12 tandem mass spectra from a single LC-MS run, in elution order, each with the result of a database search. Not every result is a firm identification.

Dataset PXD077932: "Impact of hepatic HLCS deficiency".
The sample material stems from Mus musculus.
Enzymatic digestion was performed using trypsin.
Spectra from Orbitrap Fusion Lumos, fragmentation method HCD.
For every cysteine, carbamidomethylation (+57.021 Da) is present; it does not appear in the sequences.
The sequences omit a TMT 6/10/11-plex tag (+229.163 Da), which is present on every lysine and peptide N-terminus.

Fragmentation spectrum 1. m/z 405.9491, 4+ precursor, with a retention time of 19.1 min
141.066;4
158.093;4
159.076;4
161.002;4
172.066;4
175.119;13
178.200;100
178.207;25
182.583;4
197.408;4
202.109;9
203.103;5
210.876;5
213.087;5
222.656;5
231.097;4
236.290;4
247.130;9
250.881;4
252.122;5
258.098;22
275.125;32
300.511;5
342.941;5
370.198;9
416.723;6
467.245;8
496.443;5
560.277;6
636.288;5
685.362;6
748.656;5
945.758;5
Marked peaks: none made
Suggested sequence: no peptide assigned
Precursor neutral mass: 1619.767 Da

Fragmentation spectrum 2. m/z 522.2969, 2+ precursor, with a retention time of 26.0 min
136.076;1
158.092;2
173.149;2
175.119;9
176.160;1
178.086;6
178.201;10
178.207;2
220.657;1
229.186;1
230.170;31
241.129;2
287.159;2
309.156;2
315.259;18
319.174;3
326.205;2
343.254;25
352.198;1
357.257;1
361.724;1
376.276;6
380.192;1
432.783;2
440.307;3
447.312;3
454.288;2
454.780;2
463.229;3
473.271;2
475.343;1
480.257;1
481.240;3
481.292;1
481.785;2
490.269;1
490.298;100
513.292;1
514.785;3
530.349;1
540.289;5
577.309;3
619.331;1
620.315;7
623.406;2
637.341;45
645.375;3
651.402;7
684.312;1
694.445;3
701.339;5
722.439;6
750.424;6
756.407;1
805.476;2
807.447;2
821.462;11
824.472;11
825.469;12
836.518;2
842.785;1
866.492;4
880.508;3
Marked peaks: 490.298 prec-64(2+); 637.341 y6-64; 230.170 intact tag; 343.254 b1; 315.259 a1; 175.119 y1; 651.402 b4; 722.439 b5; 540.289 y5-64; 701.339 y6; 440.307 b2; 694.445 a5; 623.406 a4; 805.476 b6-64; 158.092 y1-17; 513.292 prec-18(2+); 684.312 y6-17
Suggested sequence: LPPNAM(+15.99)R
Estimated confidence: 98%
Precursor neutral mass: 1042.579 Da

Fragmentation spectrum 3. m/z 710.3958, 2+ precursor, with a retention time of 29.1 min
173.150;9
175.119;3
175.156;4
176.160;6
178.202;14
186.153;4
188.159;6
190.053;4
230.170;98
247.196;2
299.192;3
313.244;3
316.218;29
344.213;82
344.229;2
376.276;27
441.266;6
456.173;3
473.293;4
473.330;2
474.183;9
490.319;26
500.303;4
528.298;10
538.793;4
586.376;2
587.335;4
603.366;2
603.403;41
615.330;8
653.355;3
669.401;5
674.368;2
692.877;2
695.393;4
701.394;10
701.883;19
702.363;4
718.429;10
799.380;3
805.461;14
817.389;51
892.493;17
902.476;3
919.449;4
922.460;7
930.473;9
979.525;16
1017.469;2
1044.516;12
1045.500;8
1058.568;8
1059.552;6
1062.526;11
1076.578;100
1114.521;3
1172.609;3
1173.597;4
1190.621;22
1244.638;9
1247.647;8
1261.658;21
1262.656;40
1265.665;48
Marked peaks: 1076.578 y8; 230.170 intact tag; 344.213 b1; 817.389 b6; 603.403 y3; 316.218 a1; 376.276 y1; 490.319 y2; 701.883 prec-17(2+); 892.493 y6; 979.525 y7; 805.461 y5; 1044.516 b8; 718.429 y4; 528.298 b3; 701.394 prec-18(2+); 474.183 int(PSSSD); 930.473 b7; 1058.568 y8-18; 615.330 b4; 1059.552 y8-17; 441.266 b2; 538.793 y8(2+); 500.303 a3; 702.363 b5; 587.335 a4; 473.293 y2-17; 902.476 a7; 799.380 b6-18; 586.376 y3-17; 674.368 a5
Suggested sequence: NPSSSDINK
Estimated confidence: 99%
Precursor neutral mass: 1418.777 Da

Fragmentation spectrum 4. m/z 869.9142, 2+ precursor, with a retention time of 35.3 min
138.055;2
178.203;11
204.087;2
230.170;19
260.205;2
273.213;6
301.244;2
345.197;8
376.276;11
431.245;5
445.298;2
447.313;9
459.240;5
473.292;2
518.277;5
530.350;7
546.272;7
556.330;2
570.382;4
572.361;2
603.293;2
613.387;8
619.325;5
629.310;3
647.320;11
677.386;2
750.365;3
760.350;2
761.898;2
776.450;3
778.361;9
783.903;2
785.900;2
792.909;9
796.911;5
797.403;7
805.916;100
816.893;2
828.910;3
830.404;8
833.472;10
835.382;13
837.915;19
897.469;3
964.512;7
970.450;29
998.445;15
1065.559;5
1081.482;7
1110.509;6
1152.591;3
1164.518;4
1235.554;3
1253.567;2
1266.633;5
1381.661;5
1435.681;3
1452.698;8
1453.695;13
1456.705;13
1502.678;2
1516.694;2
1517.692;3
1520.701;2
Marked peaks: 970.450 a7; 230.170 intact tag; 837.915 prec-64(2+); 998.445 b7; 835.382 b6; 376.276 y1; 647.320 b4; 778.361 b5; 447.313 y2; 345.197 b1; 1081.482 b8-64; 530.350 y3-64; 546.272 b3; 619.325 a4; 459.240 b2; 431.245 a2; 518.277 a3; 750.365 a5; 897.469 y6-64; 629.310 b4-18; 760.350 b5-18; 677.386 y4-64
Suggested sequence: DNSTMGYM(+15.99)M(+15.99)AK
Estimated confidence: 99%
Precursor neutral mass: 1737.814 Da

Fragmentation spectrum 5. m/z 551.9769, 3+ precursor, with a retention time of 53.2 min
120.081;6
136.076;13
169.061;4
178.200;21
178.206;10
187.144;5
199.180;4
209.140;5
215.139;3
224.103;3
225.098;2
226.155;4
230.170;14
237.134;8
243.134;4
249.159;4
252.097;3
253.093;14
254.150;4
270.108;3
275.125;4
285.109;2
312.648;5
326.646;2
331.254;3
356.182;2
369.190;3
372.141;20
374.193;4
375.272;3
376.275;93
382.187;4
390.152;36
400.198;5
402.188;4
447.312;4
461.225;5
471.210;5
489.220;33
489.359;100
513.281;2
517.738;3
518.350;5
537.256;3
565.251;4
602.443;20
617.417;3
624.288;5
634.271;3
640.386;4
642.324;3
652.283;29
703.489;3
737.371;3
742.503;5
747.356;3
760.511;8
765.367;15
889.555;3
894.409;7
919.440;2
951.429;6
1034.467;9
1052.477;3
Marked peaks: none made
Suggested sequence: unidentified
Precursor neutral mass: 1652.909 Da

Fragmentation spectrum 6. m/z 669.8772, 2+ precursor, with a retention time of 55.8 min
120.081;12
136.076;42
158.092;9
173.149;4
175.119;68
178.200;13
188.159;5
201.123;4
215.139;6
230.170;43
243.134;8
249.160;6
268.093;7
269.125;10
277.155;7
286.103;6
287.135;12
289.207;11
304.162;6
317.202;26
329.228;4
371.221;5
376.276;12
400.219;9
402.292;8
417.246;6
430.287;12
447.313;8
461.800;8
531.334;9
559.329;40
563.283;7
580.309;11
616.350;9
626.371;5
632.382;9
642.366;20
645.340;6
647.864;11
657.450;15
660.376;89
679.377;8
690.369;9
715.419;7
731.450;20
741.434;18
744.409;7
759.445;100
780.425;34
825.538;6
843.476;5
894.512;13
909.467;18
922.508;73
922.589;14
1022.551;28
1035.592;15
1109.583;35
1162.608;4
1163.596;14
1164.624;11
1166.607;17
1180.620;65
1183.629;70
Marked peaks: 759.445 b5; 660.376 b4; 922.508 b6; 175.119 y1; 230.170 intact tag; 136.076 Y immonium; 559.329 b3; 780.425 y6; 1022.551 y8; 317.202 b1; 642.366 b4-18; 731.450 a5; 741.434 b5-18; 909.467 y7; 1035.592 b7; 894.512 a6; 430.287 b2; 287.135 y2-17; 289.207 a1; 1164.624 b8; 580.309 y4; 158.092 y1-17; 400.219 y3-17; 531.334 a3; 632.382 a4; 679.377 y5; 243.134 int(LE); 402.292 a2; 563.283 y4-17; 277.155 int(YL); 249.160 int(YL-28); 304.162 y2; 215.139 int(LE-28); 417.246 y3; 201.123 int(TV)
Suggested sequence: SLETVYLER
Estimated confidence: 99%
Precursor neutral mass: 1337.740 Da

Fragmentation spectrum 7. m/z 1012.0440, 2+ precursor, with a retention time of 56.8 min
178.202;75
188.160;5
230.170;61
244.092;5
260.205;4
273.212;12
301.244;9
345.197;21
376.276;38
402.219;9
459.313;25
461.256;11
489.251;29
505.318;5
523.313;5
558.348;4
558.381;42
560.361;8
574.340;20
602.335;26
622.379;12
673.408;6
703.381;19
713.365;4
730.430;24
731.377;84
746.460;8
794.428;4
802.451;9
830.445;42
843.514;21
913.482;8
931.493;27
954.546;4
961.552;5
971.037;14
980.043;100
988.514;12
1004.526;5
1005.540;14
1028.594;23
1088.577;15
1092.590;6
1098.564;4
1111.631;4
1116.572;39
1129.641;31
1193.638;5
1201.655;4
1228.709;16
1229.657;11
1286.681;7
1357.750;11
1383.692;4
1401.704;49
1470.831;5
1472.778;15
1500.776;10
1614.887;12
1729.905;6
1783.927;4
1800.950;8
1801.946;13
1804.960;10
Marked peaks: 980.043 prec-64(2+); 731.377 b5; 230.170 intact tag; 1401.704 b12; 558.381 y3-64; 830.445 b6; 1116.572 b9; 376.276 y1; 1129.641 y9-64; 489.251 b3; 931.493 b7; 602.335 b4; 459.313 y2-64; 730.430 y5-64; 1028.594 y8-64; 345.197 b1; 843.514 y6-64; 574.340 a4; 703.381 a5; 1228.709 y10-64; 1472.778 a13; 1088.577 a9; 1614.887 y14-64; 988.514 b8; 622.379 y3; 461.256 a3; 1229.657 b10; 1357.750 y11-64; 1500.776 b13; 802.451 a6; 402.219 b2; 913.482 b7-18; 1286.681 b11; 1092.590 y8; 673.408 y4-64; 1470.831 y12-64; 523.313 y2; 1193.638 y9; 794.428 y5; 1383.692 b12-18; 1098.564 b9-18; 713.365 b5-18; 1201.655 a10
Suggested sequence: DGSLEVTGQLGDVM(+15.99)K
Estimated confidence: 99%
Precursor neutral mass: 2022.073 Da

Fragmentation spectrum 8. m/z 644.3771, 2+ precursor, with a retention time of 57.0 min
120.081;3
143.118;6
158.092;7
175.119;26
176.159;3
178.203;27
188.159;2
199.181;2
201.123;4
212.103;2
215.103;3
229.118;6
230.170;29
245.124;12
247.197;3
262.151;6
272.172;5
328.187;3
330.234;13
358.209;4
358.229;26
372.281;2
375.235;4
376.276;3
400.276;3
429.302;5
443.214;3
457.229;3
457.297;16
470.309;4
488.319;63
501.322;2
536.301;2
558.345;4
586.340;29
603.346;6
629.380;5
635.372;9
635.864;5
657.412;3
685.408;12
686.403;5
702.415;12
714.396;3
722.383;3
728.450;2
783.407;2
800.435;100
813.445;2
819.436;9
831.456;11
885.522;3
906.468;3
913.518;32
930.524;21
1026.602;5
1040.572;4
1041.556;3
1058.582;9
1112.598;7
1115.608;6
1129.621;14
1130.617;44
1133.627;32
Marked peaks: 800.435 b5; 488.319 y4; 913.518 b6; 230.170 intact tag; 586.340 b3; 175.119 y1; 358.229 b1; 930.524 y8; 457.297 b2; 330.234 a1; 685.408 b4; 702.415 y6; 245.124 y2-17; 831.456 y7; 635.372 prec-18(2+); 158.092 y1-17; 603.346 y5; 229.118 int(VE); 262.151 y2; 1026.602 b7; 429.302 a2; 635.864 prec-17(2+); 558.345 a3; 375.235 y3; 358.209 y3-17; 470.309 y4-18; 201.123 int(LS); 885.522 a6; 457.229 int(EVDL); 215.103 int(VD); 657.412 a4; 328.187 int(VEV); 443.214 int(VEVD); 783.407 b5-17; 813.445 y7-18
Suggested sequence: QVEVDLLSR
Estimated confidence: 99%
Precursor neutral mass: 1286.740 Da

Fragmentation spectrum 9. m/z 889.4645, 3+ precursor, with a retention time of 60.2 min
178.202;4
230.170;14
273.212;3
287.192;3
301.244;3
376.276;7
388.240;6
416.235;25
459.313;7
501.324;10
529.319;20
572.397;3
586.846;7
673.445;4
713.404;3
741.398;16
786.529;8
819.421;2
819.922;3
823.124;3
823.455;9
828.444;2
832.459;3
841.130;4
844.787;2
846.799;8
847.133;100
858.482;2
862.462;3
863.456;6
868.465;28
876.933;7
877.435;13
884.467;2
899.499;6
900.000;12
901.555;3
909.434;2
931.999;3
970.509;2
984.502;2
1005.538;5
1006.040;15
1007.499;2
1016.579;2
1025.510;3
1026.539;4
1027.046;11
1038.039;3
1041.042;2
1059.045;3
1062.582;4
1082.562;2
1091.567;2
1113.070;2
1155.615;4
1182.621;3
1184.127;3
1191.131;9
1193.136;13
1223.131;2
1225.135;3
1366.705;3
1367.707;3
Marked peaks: 416.235 b2; 529.319 b3; 741.398 b5; 230.170 intact tag; 501.324 a3; 786.529 y5-64; 459.313 y2-64; 376.276 y1; 388.240 a2; 673.445 y4-64; 572.397 y3-64; 1367.707 b11-64 iso1; 713.404 a5; 901.555 y6-64; 1366.705 b11-64; 1025.510 b8-64; 287.192 b1; 1016.579 y7-64
Suggested sequence: GEIPDM(+15.99)NSILDRDDLTIM(+15.99)K
Estimated confidence: 90%
Precursor neutral mass: 2665.372 Da

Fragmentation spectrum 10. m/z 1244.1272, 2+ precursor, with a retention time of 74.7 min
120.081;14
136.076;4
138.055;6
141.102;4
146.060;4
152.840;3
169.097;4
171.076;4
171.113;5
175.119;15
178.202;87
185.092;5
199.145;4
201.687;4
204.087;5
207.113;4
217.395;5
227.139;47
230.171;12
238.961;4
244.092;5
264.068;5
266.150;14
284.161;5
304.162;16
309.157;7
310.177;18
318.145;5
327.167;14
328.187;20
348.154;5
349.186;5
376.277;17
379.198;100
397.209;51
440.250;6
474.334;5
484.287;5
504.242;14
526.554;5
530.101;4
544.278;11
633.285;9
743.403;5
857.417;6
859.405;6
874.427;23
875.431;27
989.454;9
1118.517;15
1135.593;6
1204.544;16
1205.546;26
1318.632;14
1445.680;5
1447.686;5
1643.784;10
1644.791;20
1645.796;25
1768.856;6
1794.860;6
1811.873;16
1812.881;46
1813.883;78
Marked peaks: none made
Suggested sequence: unassigned
Precursor neutral mass: 2486.240 Da

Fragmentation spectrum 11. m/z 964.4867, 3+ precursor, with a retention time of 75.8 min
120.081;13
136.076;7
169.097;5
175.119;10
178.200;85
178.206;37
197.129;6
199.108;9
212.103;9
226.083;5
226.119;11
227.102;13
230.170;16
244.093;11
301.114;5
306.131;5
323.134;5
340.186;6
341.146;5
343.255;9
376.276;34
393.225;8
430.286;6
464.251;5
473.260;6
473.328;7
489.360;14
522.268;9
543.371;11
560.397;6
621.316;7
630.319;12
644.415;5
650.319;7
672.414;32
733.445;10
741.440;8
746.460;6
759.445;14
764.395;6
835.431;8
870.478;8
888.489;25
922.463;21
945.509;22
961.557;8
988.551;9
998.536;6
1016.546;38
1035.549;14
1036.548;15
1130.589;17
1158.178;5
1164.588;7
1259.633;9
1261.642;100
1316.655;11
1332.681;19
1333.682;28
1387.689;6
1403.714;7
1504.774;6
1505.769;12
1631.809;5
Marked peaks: 1261.642 y11; 1016.546 b8; 672.414 b4; 1333.682 y12 iso1; 888.489 b6; 945.509 b7; 922.463 y8; 1332.681 y12; 1130.589 b9; 230.170 intact tag; 1036.548 y9 iso1; 1035.549 y9; 759.445 b5; 227.102 int(PE); 120.081 F immonium; 1316.655 b11; 543.371 b3; 244.093 int(NE); 175.119 y1; 522.268 y4; 988.551 a8; 1259.633 b10; 343.255 b1; 199.108 int(PE-28); 870.478 b6-18; 741.440 b5-18; 835.431 y7; 393.225 y3; 1403.714 y13; 1164.588 y10; 340.186 int(PEL); 430.286 b2; 998.536 b8-18; 1387.689 b12; 764.395 y6; 1504.774 y14; 644.415 a4; 169.097 int(AP); 301.114 int(NEG); 226.083 int(NE-18)
Suggested sequence: LSLESEGANEGATAAPELSALEEAFR
Estimated confidence: 99%
Precursor neutral mass: 2890.438 Da

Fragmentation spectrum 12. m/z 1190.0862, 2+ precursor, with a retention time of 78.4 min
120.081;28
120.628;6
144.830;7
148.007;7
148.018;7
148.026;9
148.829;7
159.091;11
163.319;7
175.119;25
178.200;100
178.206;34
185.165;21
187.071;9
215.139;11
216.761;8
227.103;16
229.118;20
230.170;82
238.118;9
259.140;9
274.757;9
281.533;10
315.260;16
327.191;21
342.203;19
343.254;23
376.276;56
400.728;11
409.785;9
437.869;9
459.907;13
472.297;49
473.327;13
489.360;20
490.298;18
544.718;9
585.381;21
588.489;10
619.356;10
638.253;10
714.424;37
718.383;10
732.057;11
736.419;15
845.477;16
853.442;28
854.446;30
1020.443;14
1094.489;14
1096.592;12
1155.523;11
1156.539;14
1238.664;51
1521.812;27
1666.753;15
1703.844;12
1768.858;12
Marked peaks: none made
Suggested sequence: no confident match
Precursor neutral mass: 2378.158 Da